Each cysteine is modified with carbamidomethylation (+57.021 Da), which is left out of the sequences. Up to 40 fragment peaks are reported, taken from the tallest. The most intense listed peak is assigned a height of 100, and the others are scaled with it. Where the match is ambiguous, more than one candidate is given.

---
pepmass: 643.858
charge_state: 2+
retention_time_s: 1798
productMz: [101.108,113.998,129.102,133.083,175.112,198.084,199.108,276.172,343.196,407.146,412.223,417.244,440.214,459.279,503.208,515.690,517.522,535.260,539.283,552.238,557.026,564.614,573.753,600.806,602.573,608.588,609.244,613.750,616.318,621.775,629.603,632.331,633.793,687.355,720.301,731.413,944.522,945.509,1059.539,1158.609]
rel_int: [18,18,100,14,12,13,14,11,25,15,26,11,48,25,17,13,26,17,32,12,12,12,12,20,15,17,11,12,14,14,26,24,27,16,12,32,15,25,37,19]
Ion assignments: 276.172 is y2 +TR | 632.331 is y6 | 731.413 is y7 +V | 944.522 is y9 +NV | 1059.539 is y10 +D | 1158.609 is y11 +V | 343.196 is b3 +KVD | 440.214 is b4-NH3 | 539.283 is b5-NH3 | 101.108 is a1
Likeliest peptide: KVDNVVIGEGTR
Probability correct: 99%
Modifications: none | Molecular formula: C54H95N17O19 | Theoretical neutral mass: 1285.6990 Da | From protein: Branched-chain-amino-acid aminotransferase (ilvE2, I3R1E3) | Organism: Haloferax mediterranei | Residues whose order the peaks leave open: N4-V5, I7-G10, T11-R12

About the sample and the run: The sample material stems from Haloferax mediterranei ATCC 33500. The protein sample was treated with trypsin for digestion. Ions fragmented via CID.